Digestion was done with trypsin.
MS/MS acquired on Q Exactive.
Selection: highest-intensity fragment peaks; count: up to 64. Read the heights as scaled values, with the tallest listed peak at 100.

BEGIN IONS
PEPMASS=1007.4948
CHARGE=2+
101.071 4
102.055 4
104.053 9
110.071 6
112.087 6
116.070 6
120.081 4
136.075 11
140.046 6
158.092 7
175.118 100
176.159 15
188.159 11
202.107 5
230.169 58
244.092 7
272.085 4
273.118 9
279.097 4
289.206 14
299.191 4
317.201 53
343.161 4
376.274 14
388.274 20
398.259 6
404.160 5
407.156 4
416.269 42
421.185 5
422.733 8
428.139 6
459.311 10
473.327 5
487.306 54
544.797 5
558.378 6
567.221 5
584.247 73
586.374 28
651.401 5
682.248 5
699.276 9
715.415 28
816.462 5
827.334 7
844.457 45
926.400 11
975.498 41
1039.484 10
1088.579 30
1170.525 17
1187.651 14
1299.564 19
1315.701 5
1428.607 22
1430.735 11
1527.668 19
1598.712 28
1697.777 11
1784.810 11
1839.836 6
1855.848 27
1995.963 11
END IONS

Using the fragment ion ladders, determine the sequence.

The neutral mass calculated from the precursor m/z 1007.4948 and charge 2+ is 2012.975 Da.

y series, read from the C-terminus, starting from water plus a proton (19.018):
y1 175.118: +156.100 = R
y3 421.185: +246.067 = a gap that could be D + M
y4 584.247: +163.062 = Y
y5 699.276: +115.029 = D
y6 827.334: +128.058 = Q
y7 926.400: +99.066 = V
y8 1039.484: +113.084 = L/I
y9 1170.525: +131.041 = M
y10 1299.564: +129.039 = E
y11 1428.607: +129.043 = E
y12 1527.668: +99.061 = V
y13 1598.712: +71.044 = A
y14 1697.777: +99.065 = V
From the last y ion up to MH+: 316.21 = S with the terminal +229.16

We read the b series from the N-terminus, starting from a proton (1.007):
b1 317.201: +316.194 = S with the terminal +229.16
b2 416.269: +99.068 = V
b3 487.306: +71.037 = A
b4 586.374: +99.068 = V
b5 715.415: +129.041 = E
b6 844.457: +129.042 = E
b7 975.498: +131.041 = M
b8 1088.579: +113.081 = L/I
b9 1187.651: +99.072 = V
b10 1315.701: +128.050 = Q
b11 1430.735: +115.034 = D

Putting the steps together: (+229.16)-SVAVEEMLVQDY<246.067>R. This is not a full sequence. Leu and Ile weigh the same, so both are written L.

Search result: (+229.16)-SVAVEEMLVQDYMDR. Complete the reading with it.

MD weighs 246.067, for the gap of 246.067.
The peptide's calculated mass is 2012.975 Da.

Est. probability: 0.99
Explained peaks: 101.071 [Imm-Q] | 102.055 [Imm-E] | 104.053 [Imm-M] | 112.087 [Imm-R-NH3] | 136.075 [Imm-Y] | 158.092 [y1-NH3] | 175.118 [y1] | 230.169 [intact tag] | 244.092 [internal QD] | 273.118 [y2-NH3] | 279.097 [internal DY] | 289.206 [a1] | 317.201 [b1] | 343.161 [internal VQD] | 388.274 [a2] | 398.259 [b2-H2O] | 404.160 [y3-NH3] | 407.156 [internal QDY] | 416.269 [b2] | 421.185 [y3] | 459.311 [a3] | 487.306 [b3] | 558.378 [a4] | 567.221 [y4-NH3] | 584.247 [y4] | 586.374 [b4] | 682.248 [y5-NH3] | 699.276 [y5] | 715.415 [b5] | 816.462 [a6] | 827.334 [y6] | 844.457 [b6] | 926.400 [y7] | 975.498 [b7] | 1039.484 [y8] | 1088.579 [b8] | 1170.525 [y9] | 1187.651 [b9] | 1299.564 [y10] | 1315.701 [b10] | 1428.607 [y11] | 1430.735 [b11] | 1527.668 [y12] | 1598.712 [y13] | 1697.777 [y14]